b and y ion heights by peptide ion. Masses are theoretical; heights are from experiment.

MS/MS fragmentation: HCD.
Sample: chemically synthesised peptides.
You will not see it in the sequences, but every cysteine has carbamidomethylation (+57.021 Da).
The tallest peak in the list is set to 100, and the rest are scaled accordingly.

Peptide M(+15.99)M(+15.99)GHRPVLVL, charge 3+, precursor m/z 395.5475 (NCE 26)
132.10 40 y1+
231.17 4 y2+
295.08 2 b2+
323.13 3 b5++
371.66 2 b6++
421.19 52 b7++
477.74 100 b8++
489.16 2 b4+
527.27 21 b9++
645.26 4 b5+
841.38 4 b7+
954.46 12 b8+

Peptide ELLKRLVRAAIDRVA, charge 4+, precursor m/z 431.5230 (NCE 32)
189.12 1 y2+
243.13 2 b2+
345.22 6 y3+
413.93 16 y11+++
436.26 2 y8++
456.62 66 y12+++
460.25 11 y4+
485.79 5 y9++
494.32 100 y13+++
512.32 2 b13+++
532.01 27 y14+++
542.34 9 y10++
545.35 2 b14+++
573.34 6 y5+
644.37 3 y6+
715.41 3 y7+

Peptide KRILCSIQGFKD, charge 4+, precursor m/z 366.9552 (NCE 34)
134.04 19 y1+
199.65 2 b3++
205.11 3 y3++
233.62 3 y4++
256.19 17 b4++
262.14 100 y2+
285.20 7 b2+
336.20 28 b5++
379.72 40 b6++
398.29 6 b3+
409.21 17 y3+
436.26 11 b7++
466.23 49 y4+
511.37 26 b4+
594.29 5 y5+
671.40 5 b5+
758.43 25 b6+

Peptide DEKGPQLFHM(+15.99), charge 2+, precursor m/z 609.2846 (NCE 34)
166.05 46 y1+
245.08 18 b2+
303.11 100 y2+
373.17 9 b3+
384.70 1 b7++
394.69 9 y6++
423.20 2 y7++
430.19 34 b4+
450.18 43 y3+
487.25 59 y8++
526.76 12 b9++
551.77 14 y9++
563.26 23 y4+
655.30 8 b6+
691.32 5 y5+
768.39 9 b7+
788.38 36 y6+
845.40 87 y7+
915.46 17 b8+
973.49 12 y8+
1052.52 7 b9+

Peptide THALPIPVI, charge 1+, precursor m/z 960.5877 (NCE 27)
239.11 16 b2+
310.15 58 b3+
328.22 73 y3+
423.24 100 b4+
520.29 22 b5+
538.36 39 y5+
633.37 97 b6+
651.44 7 y6+
829.49 18 b8+

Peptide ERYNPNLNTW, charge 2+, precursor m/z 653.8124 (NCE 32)
205.10 56 y1+
286.15 12 b2+
306.14 56 y2+
387.68 13 b6++
444.22 14 b7++
449.21 6 b3+
501.24 4 b8++
551.77 9 b9++
563.26 96 b4+
660.31 7 b5+
744.37 6 y6+
774.35 85 b6+
887.44 81 b7+
1001.48 100 b8+
1102.53 29 b9+

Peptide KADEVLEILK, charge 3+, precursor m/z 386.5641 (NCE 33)
147.11 100 y1+
187.14 14 y3++
200.14 26 b2+
260.20 76 y2+
272.14 7 b5++
315.17 21 b3+
373.28 24 y3+
444.21 35 b4+
502.32 44 y4+
543.28 43 b5+
615.41 24 y5+
656.36 6 b6+

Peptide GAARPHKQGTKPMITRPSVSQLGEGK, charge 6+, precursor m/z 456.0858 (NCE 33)
129.07 5 b2+
147.11 22 y1+
204.13 74 y2+
333.18 9 y3+
356.20 8 b4+
359.71 30 b7++
378.22 5 b11+++
390.20 100 y4+
410.57 10 b12+++
423.74 13 b8++
452.25 3 b9++
491.94 4 b14+++
502.77 14 b10++
503.28 21 y5+
566.82 44 b11++
577.66 4 b16+++
590.32 22 b6+
639.02 20 b18+++
672.03 29 y19+++
672.04 29 b19+++
680.87 5 b13++
701.05 32 b20+++
718.41 10 b7+